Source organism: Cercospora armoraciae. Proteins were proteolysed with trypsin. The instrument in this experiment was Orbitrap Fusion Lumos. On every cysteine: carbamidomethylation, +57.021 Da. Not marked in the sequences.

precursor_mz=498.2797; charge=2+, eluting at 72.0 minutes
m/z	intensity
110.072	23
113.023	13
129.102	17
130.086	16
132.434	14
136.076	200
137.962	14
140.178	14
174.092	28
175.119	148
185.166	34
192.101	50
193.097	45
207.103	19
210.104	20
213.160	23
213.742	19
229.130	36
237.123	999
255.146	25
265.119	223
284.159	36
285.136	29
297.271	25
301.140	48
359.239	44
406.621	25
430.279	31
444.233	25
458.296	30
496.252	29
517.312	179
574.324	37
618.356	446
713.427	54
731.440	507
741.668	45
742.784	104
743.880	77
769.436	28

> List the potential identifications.
TYLTSALAR 99%

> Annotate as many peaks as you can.
y1+ = 175.119 | y3+ = 359.239 | y4+ = 430.279 | y5+ = 517.312 | y6+ = 618.356 | y7+ = 731.440 | b2+ = 265.119 | y2-NH3+ = 229.130 | y7-H2O+ = 713.427 | a2+ = 237.123 | Y immonium = 136.076

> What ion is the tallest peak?
Peak at m/z 237.123, assigned a2+: the first 2 residues (TY), charge 1+, minus CO.

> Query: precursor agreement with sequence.
A theoretical m/z of 498.2796 puts the error at +0.1 ppm.

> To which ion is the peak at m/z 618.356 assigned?
m/z 618.356 is due to y6+, that is, the last 6 residues (TSALAR), charge 1+.